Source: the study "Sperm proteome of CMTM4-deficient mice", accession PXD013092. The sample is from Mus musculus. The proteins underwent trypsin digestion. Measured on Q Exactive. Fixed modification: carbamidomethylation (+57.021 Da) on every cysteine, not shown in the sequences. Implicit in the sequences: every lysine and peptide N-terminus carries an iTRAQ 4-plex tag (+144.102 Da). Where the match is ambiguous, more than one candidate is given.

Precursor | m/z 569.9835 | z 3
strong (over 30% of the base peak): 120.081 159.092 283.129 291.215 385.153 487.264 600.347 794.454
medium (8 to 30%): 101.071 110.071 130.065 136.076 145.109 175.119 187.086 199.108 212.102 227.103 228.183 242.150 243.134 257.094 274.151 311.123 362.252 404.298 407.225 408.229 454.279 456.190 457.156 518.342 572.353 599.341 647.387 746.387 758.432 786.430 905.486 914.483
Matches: {"IDNLWQFENLK": "99%"}
PTMs: only the fixed ones
Chemical formula: C74[13C]6H122N18[15N]2O21
Calculated monoisotopic mass: 1706.9235 Da
Intensity explained: 61%
Bond coverage: 8 of 10
Protein: Dynein regulatory complex subunit 3 (Drc3, Q9D5E4)
Organism: Mus musculus
Neutral mass: 1706.929 Da
Assignments: y1 at 291.22, imm(W) at 159.09, b4 at 600.35, imm(F) at 120.08, b3 at 487.26, y5 at 794.45, a4 at 572.35, whole tag at 145.11, y3 at 518.34, y2 at 404.30, y4 at 647.39, imm(Q) at 101.07, b6 at 914.48, b5 at 786.43, y6-NH3 at 905.49, a5 at 758.43